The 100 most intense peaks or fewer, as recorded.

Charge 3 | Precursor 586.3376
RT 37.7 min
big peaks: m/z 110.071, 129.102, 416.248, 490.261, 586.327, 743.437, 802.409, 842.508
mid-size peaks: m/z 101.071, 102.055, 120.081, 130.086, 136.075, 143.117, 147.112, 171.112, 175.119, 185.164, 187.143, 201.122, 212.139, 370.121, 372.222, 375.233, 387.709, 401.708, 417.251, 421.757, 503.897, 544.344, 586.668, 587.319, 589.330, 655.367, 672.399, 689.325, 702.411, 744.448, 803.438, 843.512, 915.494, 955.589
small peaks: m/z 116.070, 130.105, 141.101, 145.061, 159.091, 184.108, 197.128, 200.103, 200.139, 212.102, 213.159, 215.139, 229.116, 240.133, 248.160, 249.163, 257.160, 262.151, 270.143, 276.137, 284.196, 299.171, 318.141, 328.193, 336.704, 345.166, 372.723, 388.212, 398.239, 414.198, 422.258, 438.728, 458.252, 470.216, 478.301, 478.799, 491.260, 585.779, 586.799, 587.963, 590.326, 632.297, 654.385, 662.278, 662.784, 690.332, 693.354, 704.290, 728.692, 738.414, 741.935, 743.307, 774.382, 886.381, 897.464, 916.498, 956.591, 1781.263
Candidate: M(ox)KNLEGIIVAQKPATK 0.99
Theoretical neutral mass: 1755.9917 Da; Mass error: -0.4 ppm; From protein: Transmembrane and coiled-coil domain-containing protein 2 (TMCO2, Q7Z6W1); Protein positions: 140-155; Precursor neutral mass: 1755.991 Da
Explained peaks: 101.071: imm Q, 102.055: imm E, 116.070: y(2)-NH3²⁺, 129.102: y(1)-H2O, 130.086: y(1)-NH3, 130.105: y(1)-H2O 13C, 143.117: internal GI-CO, 147.112: y(1), 171.112: internal GI, 185.164: internal IV-CO, 200.103: internal AQ, 212.139: b(2)-CH4SO, 213.159: internal IV, 248.160: y(2), 257.160: internal QK, 270.143: internal PAT, 276.137: b(2), 284.196: internal GII, 299.171: internal VAQ, 328.193: y(6)-NH3²⁺, 336.704: y(6)²⁺, 345.166: b(6)²⁺, 372.222: y(7)²⁺, 372.723: y(7)²⁺ 13C, 398.239: y(4)-H2O, 401.708: b(7)²⁺, 414.198: internal NLEG, 416.248: y(4), 417.251: y(4) 13C, 421.757: y(8)²⁺, 422.258: y(8)²⁺ 13C, 458.252: b(8)²⁺, 478.301: y(9)²⁺, 478.799: y(9)²⁺ 13C, 544.344: y(5), 654.385: y(6)-H2O, 672.399: y(6), 689.325: b(6), 690.332: b(6) 13C, 738.414: b(7)-CH4SO, 743.437: y(7), 802.409: b(7), 842.508: y(8), 843.512: y(8) 13C, 915.494: b(8), 916.498: b(8) 13C, 955.589: y(9), 956.591: y(9) 13C

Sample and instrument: Sample species: Homo sapiens. Sample details: material: ejaculated spermatozoa. Digestion protease: trypsin. The fragmentation method was HCD.